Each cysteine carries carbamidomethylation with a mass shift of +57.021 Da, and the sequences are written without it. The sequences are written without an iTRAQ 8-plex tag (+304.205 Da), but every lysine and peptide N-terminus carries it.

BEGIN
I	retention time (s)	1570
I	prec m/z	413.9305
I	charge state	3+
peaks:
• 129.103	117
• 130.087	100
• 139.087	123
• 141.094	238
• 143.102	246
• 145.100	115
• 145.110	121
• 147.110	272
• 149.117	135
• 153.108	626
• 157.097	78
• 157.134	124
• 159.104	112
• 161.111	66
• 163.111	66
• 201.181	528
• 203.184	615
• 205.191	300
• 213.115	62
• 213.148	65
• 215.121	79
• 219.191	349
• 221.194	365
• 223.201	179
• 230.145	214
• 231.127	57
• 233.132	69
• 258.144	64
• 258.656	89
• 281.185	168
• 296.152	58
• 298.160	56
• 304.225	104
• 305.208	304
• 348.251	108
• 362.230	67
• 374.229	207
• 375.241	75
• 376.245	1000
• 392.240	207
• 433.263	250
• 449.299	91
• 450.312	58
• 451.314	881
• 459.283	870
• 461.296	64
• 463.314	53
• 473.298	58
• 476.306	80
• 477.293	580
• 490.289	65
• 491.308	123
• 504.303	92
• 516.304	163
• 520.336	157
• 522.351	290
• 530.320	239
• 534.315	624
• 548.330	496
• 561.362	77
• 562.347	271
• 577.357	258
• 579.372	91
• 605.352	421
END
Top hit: ATGALAK (prob. 99%)
Modifications: only the fixed ones
Chemical formula: C41[13C]14H98N14[15N]2O15
Monoisotopic mass: 1238.7808 Da
Error: -9.0 ppm
Bonds covered: 6 of 6
Measured neutral mass: 1238.770 Da
Identified fragments:
305.21,intact tag
348.25,a1
376.25,b1
449.30,a2
451.31,y1
459.28,b2-H2O
477.29,b2
516.30,b3-H2O
522.35,y2
534.32,b3
577.36,a4
605.35,b4

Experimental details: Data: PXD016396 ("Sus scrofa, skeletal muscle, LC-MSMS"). Material from Sus scrofa domesticus was analysed. Muscle lysed in SDS/urea buffer with PMSF, reduced with TCEP, alkylated with iodoacetamide, trypsin digested, iTRAQ 8-plex labelled, pooled and fractionated; nano-LC-MS/MS on an Orbitrap instrument. Recorded for this sample: run type: fraction series; strain: Duroc x Landrace x Large White crossbred; material: longissimus dorsi skeletal muscle; multiplexed diets: control (1.31% lysine), lysine deficiency (0.83% lysine), lysine rescue, pooled reference; fraction: 14. Proteins were proteolysed with trypsin. Acquisition details: instrument Orbitrap Fusion, fragmentation HCD.